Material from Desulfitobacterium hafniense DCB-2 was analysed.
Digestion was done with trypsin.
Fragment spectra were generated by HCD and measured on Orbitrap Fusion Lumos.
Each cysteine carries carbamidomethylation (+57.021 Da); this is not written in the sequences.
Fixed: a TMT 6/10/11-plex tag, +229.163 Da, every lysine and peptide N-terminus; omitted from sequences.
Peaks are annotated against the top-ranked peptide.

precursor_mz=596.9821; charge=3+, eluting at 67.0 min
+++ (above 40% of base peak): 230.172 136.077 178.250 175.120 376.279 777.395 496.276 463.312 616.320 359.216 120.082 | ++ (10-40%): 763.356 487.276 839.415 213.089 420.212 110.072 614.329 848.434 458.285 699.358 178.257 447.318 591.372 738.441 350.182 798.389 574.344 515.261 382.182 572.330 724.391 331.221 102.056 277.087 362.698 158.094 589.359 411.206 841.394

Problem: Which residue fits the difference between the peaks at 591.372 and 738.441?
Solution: The residue mass of phenylalanine (F) is 147.068, which matches the gap of 147.069.

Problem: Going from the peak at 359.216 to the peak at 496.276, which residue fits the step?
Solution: Gap 137.060: histidine (H), residue mass 137.059.

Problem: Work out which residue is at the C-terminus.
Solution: Residue: lysine (K).

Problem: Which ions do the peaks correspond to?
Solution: y1 at 376.279, y2 at 463.312, y3 at 591.372, y4 at 738.441, b1 at 359.216, b2 at 496.276, b4 at 724.391, b4^2+ at 362.698, b5 at 839.415, b5^2+ at 420.212, y3-17 at 574.344, b5-18^2+ at 411.206, a1 at 331.221, imm E at 102.056, imm H at 110.072, imm F at 120.082, intact tag at 230.172

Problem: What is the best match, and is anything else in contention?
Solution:
1. EHIDDPDFQSK, probability 99%

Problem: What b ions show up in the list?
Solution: b1, b2, b4 and b5.

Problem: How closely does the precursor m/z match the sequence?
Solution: Referenced to the computed m/z of 596.9771, the error is +8.3 ppm.